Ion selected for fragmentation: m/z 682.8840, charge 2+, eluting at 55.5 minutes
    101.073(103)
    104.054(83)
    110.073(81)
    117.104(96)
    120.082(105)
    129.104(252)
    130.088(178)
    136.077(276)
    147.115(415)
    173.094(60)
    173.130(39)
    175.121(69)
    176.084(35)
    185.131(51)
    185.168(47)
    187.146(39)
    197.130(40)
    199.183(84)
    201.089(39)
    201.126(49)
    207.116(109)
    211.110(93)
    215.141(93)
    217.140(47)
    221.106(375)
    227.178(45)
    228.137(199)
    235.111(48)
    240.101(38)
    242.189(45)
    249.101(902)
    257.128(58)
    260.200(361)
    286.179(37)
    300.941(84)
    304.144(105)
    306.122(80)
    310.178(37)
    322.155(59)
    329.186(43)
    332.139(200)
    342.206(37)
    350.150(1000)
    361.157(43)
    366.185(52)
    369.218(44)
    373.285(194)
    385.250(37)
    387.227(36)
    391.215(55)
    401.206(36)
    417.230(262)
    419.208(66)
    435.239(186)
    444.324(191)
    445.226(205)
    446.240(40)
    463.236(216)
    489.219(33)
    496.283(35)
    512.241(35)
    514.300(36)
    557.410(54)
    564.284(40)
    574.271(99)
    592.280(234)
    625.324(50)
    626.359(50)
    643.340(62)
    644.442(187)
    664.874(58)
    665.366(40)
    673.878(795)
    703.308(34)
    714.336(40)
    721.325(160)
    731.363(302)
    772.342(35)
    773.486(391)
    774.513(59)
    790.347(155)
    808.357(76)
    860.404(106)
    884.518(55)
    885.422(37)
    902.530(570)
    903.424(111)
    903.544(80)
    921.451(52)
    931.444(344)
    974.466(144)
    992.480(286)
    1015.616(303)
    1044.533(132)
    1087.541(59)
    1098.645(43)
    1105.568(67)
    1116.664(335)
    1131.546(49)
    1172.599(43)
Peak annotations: 147.115: y1, 260.200: y2, 373.285: y3, 444.324: y4, 557.410: y5, 644.442: y6, 773.486: y7, 902.530: y8, 1015.616: y9, 1116.664: y10, 249.101: b2, 350.150: b3, 463.236: b4, 592.280: b5, 721.325: b6, 808.357: b7, 992.480: b9, 1105.568: b10, 129.104: y1-H2O, 130.088: y1-NH3, 242.189: y2-H2O, 884.518: y8-H2O, 1098.645: y10-H2O, 332.139: b3-H2O, 445.226: b4-H2O, 574.271: b5-H2O, 703.308: b6-H2O, 790.347: b7-H2O, 903.424: b8-H2O, 974.466: b9-H2O, 221.106: a2, 322.155: a3, 435.239: a4, 564.284: a5, 673.878: p-H2O^2+, 173.130: internal SI-CO, 185.131: internal IA, 187.146: internal TL-CO, 197.130: internal TL-H2O, 199.183: internal LL-CO, 201.126: internal SI, 215.141: internal TL, 227.178: internal LL, 385.250: internal SIAL, 401.206: internal ESIA, 101.073: Imm-Q, 110.073: Imm-H
Peptide call: [Gln->pyro-Glu]-QHTLEESIALLK
Est. probability: 0.99
Mods: cyclisation to pyroglutamate on the N-terminus; Elemental formula: C61H101N15O20; Explained intensity: 70%; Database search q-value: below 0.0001

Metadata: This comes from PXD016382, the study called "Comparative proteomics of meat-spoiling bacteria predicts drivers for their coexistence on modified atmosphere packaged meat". The sample: material: bacterial cells; medium: meat simulation medium; time: exponential growth phase. The proteins had been digested by trypsin. Mass spectrometer Q Exactive HF-X, fragmentation HCD.